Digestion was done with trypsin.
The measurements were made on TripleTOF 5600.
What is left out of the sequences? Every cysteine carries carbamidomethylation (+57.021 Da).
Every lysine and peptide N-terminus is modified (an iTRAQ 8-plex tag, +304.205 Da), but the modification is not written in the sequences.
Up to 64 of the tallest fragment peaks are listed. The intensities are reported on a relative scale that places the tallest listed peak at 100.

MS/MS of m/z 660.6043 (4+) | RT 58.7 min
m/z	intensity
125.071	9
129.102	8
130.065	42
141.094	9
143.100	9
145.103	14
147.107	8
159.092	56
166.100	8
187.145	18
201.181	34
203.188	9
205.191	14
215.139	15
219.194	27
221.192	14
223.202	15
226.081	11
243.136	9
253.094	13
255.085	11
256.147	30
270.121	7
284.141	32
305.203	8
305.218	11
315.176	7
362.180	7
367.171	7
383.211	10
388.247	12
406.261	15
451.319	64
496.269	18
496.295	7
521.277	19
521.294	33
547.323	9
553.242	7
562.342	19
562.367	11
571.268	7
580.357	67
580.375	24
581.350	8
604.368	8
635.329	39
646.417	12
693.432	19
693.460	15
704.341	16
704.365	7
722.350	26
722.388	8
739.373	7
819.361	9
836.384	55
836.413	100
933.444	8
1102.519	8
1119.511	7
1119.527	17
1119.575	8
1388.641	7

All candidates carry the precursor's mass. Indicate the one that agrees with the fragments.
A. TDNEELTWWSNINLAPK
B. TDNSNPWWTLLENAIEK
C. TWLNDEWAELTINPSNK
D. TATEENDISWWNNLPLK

B = TDNSNPWWTLLENAIEK. Matched b and y ions: 4 for A, 10 for B, 2 for C and 2 for D.

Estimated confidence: 99%
Explained peaks: y1 = 451.319 | y2 = 580.357 | y3 = 693.432 | b1 = 406.261 | b2 = 521.294 | b3 = 635.329 | b4 = 722.350 | b5 = 836.413 | b6 = 933.444 | b7 = 1119.527 | y2-H2O = 562.342 | b4-H2O = 704.341 | b7-NH3 = 1102.519 | b9-H2O = 1388.641 | internal TL-CO = 187.145 | internal TL = 215.139 | internal PWWT = 571.268 | W immonium = 159.092